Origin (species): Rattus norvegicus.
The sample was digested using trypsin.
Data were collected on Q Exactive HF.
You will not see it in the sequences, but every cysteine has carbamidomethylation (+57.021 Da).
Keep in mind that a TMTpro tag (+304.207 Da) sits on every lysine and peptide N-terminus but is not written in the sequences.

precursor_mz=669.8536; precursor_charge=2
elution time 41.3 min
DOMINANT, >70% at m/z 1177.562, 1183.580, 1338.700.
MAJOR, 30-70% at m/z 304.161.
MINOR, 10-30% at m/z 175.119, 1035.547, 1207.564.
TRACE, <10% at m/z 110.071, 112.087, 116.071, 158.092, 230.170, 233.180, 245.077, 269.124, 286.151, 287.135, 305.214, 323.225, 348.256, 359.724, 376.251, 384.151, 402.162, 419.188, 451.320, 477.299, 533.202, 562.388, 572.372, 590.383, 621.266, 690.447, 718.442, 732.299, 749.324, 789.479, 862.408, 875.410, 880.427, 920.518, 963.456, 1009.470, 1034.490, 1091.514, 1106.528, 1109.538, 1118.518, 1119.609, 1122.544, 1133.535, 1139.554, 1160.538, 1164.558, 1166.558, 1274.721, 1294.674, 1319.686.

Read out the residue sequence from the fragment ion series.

Precursor at m/z 669.8536 and 2+, hence neutral mass 1337.693 Da.

y fragments, read from the C-terminus, starting with one water and one proton (19.018):
y1 175.119: +156.101 = R
y2 304.161: +129.042 = E
y3 419.188: +115.027 = D
y5 621.266: +202.078 = a mass that would fit A + M, or D + S, or T + T
y6 749.324: +128.058 = Q
y7 862.408: +113.084 = L/I
y8 963.456: +101.048 = T
The whole peptide (MH+) lies 375.24 above the last y ion, matching A with the terminal +304.21

b series | from N-terminus | start H+ (1.007):
b1 376.251: +375.244 = A with the terminal +304.21
b2 477.299: +101.048 = T
b3 590.383: +113.084 = L/I
b4 718.442: +128.059 = Q
b5 789.479: +71.037 = A
b6 920.518: +131.039 = M
b7 1035.547: +115.029 = D
The last b ion falls 285.14 short of MH+ minus water, which corresponds to a mass that would fit E + R, or V + W

The spectrum matches ATLQAMDER, whose calculated mass is 1337.693 Da. The ladders do not distinguish L from I.

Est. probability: 99%
Annotated peaks: y1 +R 175.119, y2 +E 304.161, y3 +D 419.188, y5 +AM 621.266, y6 +Q 749.324, y7 +L 862.408, y8 +T 963.456, b1 +A 376.251, b2 +T 477.299, b3 +L 590.383, b4 +Q 718.442, b5 +A 789.479, b6 +M 920.518, b7 +D 1035.547, y1-NH3 158.092, y2-H2O 286.151, y2-NH3 287.135, y3-NH3 402.162, y4-NH3 533.202, y6-NH3 732.299, b3-H2O 572.372, a1 348.256, a3 562.388, a4 690.447, prec 1338.700, imm. R-NH3 112.087, cleaved tag 305.214